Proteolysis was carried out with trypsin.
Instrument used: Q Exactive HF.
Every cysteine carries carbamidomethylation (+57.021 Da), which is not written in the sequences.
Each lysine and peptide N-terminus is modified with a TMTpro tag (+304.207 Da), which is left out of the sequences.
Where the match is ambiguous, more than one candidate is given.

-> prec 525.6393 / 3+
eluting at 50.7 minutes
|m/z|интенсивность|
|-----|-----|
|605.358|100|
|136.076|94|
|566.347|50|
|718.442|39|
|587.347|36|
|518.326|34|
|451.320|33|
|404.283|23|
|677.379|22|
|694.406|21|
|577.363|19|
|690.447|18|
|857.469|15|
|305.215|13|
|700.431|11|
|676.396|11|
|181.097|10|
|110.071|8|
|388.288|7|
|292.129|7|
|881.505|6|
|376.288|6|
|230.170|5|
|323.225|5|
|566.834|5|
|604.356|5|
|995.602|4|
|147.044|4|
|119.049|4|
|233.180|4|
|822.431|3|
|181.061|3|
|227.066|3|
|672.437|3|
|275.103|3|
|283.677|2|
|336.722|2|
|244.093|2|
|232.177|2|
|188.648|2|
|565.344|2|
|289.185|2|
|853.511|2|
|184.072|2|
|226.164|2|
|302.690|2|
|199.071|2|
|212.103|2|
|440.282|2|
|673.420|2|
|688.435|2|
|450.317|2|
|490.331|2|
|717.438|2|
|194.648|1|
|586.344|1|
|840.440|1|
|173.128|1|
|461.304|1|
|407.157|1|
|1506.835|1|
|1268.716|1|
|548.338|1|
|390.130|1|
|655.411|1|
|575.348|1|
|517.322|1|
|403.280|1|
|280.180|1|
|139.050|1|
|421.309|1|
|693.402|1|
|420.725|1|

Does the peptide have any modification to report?
No reportable modification.

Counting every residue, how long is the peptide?
It has 8 residues.

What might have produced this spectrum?
VNSIYQDK
Estimated probability: 0.99
Close rivals: none found

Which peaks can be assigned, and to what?
- b3, 605.358
- imm(Y), 136.076
- y2, 566.347
- b4, 718.442
- b3-H2O, 587.347
- b2, 518.326
- y1, 451.320
- b1, 404.283
- y3-NH3, 677.379
- y3, 694.406
- a3, 577.363
- a4, 690.447
- y4, 857.469
- whole tag, 305.215
- b4-H2O, 700.431
- y3-H2O, 676.396
- internal-YQ, 292.129
- b5, 881.505
- a1, 376.288
- y2²⁺, 283.677
- internal-QD, 244.093
- a5, 853.511
- y1²⁺, 226.164
- a2, 490.331
- y4-NH3, 840.440
- internal-YQD, 407.157
- y2-H2O, 548.338
- y4-NH3²⁺, 420.725

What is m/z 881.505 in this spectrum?
The ion at m/z 881.505 is b5, corresponding to the first 5 residues (VNSIY), charge 1+.

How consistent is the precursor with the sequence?
The computed m/z is 525.6393; the error is therefore 0.0 ppm.

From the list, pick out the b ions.
b1, b2, b3, b4 and b5.

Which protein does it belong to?
Aggrecan core protein (Acan, P07897), residues 96 to 103 (not unique: other genes encoding it, 1).